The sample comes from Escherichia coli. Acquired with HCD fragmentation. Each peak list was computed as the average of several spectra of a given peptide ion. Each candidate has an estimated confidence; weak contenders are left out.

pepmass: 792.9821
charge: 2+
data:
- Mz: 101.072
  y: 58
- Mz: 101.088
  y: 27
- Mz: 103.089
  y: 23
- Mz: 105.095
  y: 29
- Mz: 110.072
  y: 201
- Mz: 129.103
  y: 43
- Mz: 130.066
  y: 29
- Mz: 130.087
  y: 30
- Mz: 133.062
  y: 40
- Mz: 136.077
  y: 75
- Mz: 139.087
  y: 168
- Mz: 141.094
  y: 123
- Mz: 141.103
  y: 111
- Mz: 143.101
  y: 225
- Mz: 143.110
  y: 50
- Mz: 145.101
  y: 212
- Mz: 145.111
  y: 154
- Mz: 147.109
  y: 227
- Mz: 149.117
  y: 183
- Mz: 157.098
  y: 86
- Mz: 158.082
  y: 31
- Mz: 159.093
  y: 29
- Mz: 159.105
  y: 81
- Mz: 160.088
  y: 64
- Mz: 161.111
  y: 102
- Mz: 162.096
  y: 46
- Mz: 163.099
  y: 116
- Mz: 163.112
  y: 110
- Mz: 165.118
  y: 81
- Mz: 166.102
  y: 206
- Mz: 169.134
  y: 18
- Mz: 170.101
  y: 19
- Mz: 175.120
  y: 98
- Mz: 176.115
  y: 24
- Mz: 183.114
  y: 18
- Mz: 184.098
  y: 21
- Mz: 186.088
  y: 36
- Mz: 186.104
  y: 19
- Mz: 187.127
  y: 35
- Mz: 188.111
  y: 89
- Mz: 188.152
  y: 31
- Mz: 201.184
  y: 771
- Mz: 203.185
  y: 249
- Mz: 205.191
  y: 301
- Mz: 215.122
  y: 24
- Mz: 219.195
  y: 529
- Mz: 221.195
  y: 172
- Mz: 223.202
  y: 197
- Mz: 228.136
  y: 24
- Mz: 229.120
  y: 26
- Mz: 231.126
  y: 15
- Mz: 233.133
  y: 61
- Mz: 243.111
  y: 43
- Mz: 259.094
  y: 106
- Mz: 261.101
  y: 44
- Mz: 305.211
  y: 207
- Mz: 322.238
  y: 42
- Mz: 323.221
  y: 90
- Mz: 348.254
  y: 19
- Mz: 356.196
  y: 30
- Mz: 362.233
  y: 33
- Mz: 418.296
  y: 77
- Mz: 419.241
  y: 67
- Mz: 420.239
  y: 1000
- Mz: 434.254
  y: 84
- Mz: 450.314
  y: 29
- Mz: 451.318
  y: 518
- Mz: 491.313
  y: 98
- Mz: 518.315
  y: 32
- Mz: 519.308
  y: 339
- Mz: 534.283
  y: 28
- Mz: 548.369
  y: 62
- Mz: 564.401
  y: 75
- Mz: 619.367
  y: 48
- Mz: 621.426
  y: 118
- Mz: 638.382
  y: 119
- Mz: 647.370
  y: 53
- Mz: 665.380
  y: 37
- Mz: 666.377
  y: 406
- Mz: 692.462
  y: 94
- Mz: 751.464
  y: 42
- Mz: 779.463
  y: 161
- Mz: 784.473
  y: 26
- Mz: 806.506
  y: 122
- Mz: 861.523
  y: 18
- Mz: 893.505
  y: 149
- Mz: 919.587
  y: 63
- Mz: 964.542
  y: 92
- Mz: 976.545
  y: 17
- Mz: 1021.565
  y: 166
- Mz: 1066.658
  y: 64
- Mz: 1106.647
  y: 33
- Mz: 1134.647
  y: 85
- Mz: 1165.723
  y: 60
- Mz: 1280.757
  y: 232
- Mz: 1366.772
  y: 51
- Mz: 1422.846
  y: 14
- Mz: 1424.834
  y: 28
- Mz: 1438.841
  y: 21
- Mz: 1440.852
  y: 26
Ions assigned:
m/z 243.111: internal NAG
m/z 305.211: tag ion
m/z 356.196: internal INAG
m/z 420.239: b1
m/z 451.318: y1
m/z 491.313: a2
m/z 519.308: b2
m/z 564.401: y2
m/z 621.426: y3
m/z 638.382: a3
m/z 666.377: b3
m/z 692.462: y4
m/z 751.464: a4
m/z 779.463: b4
m/z 784.473: p-NH3^2+
m/z 806.506: y5
m/z 893.505: b5
m/z 919.587: y6
m/z 964.542: b6
m/z 1021.565: b7
m/z 1066.658: y7
m/z 1106.647: a8
m/z 1134.647: b8
m/z 1165.723: y8
Possible peptides:
* (itraq8)-DVFINAGIK(itraq8) (0.99)
PTMs: an iTRAQ 8-plex tag on the N-terminus and an iTRAQ 8-plex tag on K9; Molecular formula: C59[13C]14H121N17[15N]2O19; Monoisotopic mass: 1583.9497 Da; Explained intensity: 37%; Backbone bonds with an ion: 8 of 8; Protein match: Thiol:disulfide interchange protein DsbA (dsbA, P0AEG4); Species: Escherichia coli